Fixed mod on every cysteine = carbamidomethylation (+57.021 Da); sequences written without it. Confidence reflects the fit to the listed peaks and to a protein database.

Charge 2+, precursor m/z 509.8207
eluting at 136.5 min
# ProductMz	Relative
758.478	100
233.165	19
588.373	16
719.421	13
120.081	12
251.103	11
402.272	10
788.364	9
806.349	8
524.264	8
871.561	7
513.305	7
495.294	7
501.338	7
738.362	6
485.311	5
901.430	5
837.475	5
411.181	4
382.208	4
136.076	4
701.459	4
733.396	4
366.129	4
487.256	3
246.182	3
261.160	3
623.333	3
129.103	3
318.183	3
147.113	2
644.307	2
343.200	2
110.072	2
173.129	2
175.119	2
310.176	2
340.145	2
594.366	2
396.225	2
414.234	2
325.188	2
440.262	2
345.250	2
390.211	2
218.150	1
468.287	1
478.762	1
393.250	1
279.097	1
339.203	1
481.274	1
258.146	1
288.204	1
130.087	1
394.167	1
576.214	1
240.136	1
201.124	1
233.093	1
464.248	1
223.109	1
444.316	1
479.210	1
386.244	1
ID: FIGLSVGVVK (confident, 99%)
Molecular formula: C49H83N11O12
Monoisotopic mass: 1017.6223 Da
Bond coverage: 9 of 9
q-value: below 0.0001
Precursor neutral mass: 1017.627 Da
Peak identities: 120.081 -> immonium F, 129.103 -> y(1)-H2O, 130.087 -> y(1)-NH3, 147.113 -> y(1), 173.129 -> int(LS-CO), 201.124 -> int(LS), 233.165 -> a(2), 240.136 -> int(GLS-H2O), 246.182 -> y(2), 258.146 -> int(GLS), 261.160 -> b(2), 318.183 -> b(3), 343.200 -> int(SVGV), 345.250 -> y(3), 402.272 -> y(4), 501.338 -> y(5), 588.373 -> y(6), 701.459 -> y(7), 758.478 -> y(8), 871.561 -> y(9)

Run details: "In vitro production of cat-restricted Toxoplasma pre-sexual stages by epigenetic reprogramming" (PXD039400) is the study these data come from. Species listed for the study: Homo sapiens and Toxoplasma gondii RH. Conditions of this sample: strain: RH AP2XII-1 mAID / AP2XI-2 mAID; material: infected human foreskin fibroblast cells; genotype: AP2XII-1 and AP2XI-2 conditional double knockdown (auxin-inducible degron); treatment: indole-3-acetic acid (AP2 depletion); time: 48 h; medium: DMEM with 10% fetal bovine serum. Cleaved with trypsin. Instrument for these spectra: Q Exactive HF.